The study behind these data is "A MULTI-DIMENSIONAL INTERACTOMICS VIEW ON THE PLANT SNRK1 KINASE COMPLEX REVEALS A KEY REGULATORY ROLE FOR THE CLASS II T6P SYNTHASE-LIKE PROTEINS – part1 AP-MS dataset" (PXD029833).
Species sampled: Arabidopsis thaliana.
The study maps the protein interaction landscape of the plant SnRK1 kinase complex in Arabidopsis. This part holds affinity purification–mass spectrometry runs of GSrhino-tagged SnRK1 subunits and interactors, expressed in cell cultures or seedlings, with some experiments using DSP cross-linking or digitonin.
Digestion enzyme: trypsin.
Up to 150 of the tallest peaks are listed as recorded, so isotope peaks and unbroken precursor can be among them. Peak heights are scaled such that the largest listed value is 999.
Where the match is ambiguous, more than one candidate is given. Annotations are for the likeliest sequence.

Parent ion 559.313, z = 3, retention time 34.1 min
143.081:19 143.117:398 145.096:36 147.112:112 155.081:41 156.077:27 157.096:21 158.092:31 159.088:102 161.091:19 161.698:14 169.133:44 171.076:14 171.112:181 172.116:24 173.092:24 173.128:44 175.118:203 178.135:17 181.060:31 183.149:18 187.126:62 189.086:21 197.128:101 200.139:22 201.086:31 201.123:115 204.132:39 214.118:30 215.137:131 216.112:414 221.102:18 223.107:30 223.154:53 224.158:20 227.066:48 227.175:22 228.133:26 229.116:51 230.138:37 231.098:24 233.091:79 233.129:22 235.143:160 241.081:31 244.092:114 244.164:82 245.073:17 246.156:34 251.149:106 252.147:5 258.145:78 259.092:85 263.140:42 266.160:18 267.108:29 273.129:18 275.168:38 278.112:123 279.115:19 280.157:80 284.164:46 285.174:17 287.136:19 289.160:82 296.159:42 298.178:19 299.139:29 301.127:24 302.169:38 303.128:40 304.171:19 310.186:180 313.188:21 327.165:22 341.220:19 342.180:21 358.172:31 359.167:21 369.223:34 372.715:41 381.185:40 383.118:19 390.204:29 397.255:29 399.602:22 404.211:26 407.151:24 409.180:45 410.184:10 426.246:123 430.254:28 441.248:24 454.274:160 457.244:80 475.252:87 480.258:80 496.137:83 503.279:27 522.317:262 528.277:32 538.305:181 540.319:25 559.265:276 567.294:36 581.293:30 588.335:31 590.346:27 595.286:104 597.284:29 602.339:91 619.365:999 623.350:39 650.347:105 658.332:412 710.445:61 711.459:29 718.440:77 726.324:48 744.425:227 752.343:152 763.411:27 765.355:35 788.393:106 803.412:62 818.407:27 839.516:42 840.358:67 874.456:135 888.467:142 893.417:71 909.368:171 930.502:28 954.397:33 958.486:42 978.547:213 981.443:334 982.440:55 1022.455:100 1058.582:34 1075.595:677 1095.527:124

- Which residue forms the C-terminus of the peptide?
  Arginine (R)

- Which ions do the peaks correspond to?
  y1 175.118
y4 522.317
y5 619.365
y5(2+) 310.186
y6 718.440
y7(2+) 441.248
y8 978.547
y9 1075.595
y9(2+) 538.305
b2 171.112
b3 258.145
b9 958.486
y1-NH3 158.092
y5-NH3 602.339
y9-NH3 1058.582
a2 143.117
a9 930.502
internal-SQS 303.128
internal-SKP 313.188
internal-PPY 358.172
internal-PPYV 457.244
b2+i 172.116

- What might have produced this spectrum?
  AVSQSKPPYVPPHLR, 99%